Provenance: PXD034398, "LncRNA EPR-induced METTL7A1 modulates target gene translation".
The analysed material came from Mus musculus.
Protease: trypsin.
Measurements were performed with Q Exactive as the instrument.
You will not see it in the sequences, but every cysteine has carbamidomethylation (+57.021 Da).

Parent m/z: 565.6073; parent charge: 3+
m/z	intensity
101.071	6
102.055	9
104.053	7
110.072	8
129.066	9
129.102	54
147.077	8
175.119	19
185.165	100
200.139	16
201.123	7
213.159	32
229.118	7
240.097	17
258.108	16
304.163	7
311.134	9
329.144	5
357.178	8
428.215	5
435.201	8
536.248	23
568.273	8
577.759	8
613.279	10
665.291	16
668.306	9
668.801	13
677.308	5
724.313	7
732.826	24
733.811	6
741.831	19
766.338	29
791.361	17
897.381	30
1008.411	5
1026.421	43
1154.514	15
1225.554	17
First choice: IVEQAKEMTETMER (secure, 99%)
Mods: none
Elemental formula: C69H119N19O26S2
Explained intensity: 85%
From protein: Unconventional myosin-Va (Myo5a, Q99104)
Organism: Mus musculus
Residues whose order the peaks leave open: none
Fragment matches: 101.071 [imm(Q)], 102.055 [imm(E)], 104.053 [imm(M)], 175.119 [y1], 185.165 [a2], 200.139 [internal AK], 201.123 [internal VE-CO], 213.159 [b2], 229.118 [internal VE], 240.097 [internal EQ-H2O], 258.108 [internal EQ], 304.163 [y2], 311.134 [internal EQA-H2O], 329.144 [internal EQA], 357.178 [internal VEQ], 428.215 [internal VEQA], 435.201 [y3], 536.248 [y4], 577.759 [y9^2], 613.279 [y10^2], 665.291 [y5], 668.306 [y11-H2O^2], 668.801 [y11-NH3^2], 677.308 [y11^2], 732.826 [y12-H2O^2], 741.831 [y12^2], 766.338 [y6], 791.361 [y13^2], 897.381 [y7], 1008.411 [y8-H2O], 1026.421 [y8], 1154.514 [y9], 1225.554 [y10]